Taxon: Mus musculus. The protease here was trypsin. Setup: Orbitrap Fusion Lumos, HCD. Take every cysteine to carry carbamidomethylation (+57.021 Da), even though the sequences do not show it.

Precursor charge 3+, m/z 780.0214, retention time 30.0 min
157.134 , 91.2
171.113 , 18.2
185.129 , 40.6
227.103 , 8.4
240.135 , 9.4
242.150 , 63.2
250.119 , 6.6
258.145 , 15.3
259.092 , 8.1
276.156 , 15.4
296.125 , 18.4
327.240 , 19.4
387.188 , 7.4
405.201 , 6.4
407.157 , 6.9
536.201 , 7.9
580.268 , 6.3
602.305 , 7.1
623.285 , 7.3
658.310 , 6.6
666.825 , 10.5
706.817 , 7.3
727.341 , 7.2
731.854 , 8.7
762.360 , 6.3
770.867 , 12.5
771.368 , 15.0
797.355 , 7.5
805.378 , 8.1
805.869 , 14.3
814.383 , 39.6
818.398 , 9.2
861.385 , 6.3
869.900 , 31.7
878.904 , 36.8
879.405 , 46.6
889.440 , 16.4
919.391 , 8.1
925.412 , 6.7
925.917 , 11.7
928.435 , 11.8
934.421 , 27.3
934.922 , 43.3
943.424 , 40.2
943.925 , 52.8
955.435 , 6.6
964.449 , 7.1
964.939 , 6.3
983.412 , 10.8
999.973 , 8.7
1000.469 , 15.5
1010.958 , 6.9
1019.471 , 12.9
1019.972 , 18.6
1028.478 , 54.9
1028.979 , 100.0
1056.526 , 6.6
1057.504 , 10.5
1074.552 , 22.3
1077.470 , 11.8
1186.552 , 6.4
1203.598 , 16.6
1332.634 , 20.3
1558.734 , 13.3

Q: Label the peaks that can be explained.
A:
276.16  y(2)
405.20  y(3)
818.40  y(6)
889.44  y(7)
1074.55  y(9)
1203.60  y(10)
602.31  y(10)++
1332.63  y(11)
666.83  y(11)++
1558.73  y(13)
1077.47  y(18)++
185.13  b(2)
242.15  b(3)
258.15  y(2)-H2O
387.19  y(3)-H2O
658.31  y(11)-NH3++
770.87  y(13)-H2O++
814.38  y(14)-H3PO4++
878.90  y(15)-H3PO4++
943.42  y(16)-H3PO4++
983.41  y(16)-H2O++
999.97  y(17)-H3PO4++
1028.48  y(18)-H3PO4++
157.13  a(2)
171.11  int LG
227.10  int PE
259.09  int EE
771.37  y(13)-H2O++ isotope
879.41  y(15)-H3PO4++ isotope
943.93  y(16)-H3PO4++ isotope
1000.47  y(17)-H3PO4++ isotope
1028.98  y(18)-H3PO4++ isotope

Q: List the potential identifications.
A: ALGLEES(ph)PEEEGKAREQEEK
Confidence: high

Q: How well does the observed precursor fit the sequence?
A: Taking 780.0197 as the calculated m/z, the error equals +2.2 ppm.

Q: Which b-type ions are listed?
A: b2 and b3.

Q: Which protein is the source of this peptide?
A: Microtubule-associated protein 1A (Map1a, Q9QYR6), residues 1600 to 1619.

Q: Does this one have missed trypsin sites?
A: The peptide has 2, after K13 and R15.